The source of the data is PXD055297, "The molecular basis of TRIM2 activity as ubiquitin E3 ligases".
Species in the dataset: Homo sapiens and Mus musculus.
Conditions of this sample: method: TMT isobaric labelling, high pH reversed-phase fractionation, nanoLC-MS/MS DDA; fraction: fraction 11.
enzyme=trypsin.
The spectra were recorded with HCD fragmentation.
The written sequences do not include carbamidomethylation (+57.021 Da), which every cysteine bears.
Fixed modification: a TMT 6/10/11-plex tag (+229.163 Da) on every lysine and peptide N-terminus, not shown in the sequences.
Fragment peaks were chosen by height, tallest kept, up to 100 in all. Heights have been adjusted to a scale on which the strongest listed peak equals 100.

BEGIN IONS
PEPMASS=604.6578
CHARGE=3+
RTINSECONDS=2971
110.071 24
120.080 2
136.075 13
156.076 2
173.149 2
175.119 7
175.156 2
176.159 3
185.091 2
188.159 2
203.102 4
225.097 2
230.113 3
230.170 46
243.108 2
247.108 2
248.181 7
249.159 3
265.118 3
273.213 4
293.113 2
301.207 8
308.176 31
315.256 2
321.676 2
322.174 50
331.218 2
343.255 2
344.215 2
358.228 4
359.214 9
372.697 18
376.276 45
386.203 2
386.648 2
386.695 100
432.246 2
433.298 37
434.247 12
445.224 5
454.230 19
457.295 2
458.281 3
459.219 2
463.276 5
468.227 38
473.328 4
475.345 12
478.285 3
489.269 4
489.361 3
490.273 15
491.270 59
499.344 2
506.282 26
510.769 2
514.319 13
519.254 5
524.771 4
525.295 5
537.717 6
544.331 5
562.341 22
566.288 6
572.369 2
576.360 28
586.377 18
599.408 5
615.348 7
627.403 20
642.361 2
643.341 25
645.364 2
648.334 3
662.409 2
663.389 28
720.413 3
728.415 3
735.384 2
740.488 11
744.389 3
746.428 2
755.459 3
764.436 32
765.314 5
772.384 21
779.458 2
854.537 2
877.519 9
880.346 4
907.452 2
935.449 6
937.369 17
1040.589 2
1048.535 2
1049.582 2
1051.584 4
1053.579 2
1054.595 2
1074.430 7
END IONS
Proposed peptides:
#1 EFHEYLTTEGK [0.99]
Mods: only the fixed ones | Formula: C77[13C]8H128N16[15N]2O25 | Calculated monoisotopic mass: 1810.9507 Da | Precursor mass error: +0.5 ppm | Share of listed intensity explained: 57% | Bonds covered: 10 of 10 | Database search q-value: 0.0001 | Protein: tRNA dimethylallyltransferase (Trit1, Q80UN9) | Organism: Mus musculus | Observed mass: 1810.952 Da
Matched peaks: immonium H at 110.07, immonium F at 120.08, immonium Y at 136.08, internal TT-H2O at 185.09, internal TT at 203.10, tag ion at 230.17, internal EY-CO at 265.12, internal EY at 293.11, b3^2+ at 322.17, a1 at 331.22, b1 at 359.21, y1 at 376.28, b4^2+ at 386.70, y2 at 433.30, b5-H2O^2+ at 459.22, b5^2+ at 468.23, a2 at 478.29, b2 at 506.28, b6^2+ at 524.77, y3-H2O at 544.33, y3 at 562.34, b7-H2O^2+ at 566.29, a3 at 615.35, b3 at 643.34, y4 at 663.39, a4 at 744.39, y5-H2O at 746.43, y5 at 764.44, b4 at 772.38, y6 at 877.52, a5 at 907.45, b5 at 935.45, y7 at 1040.59, b6 at 1048.54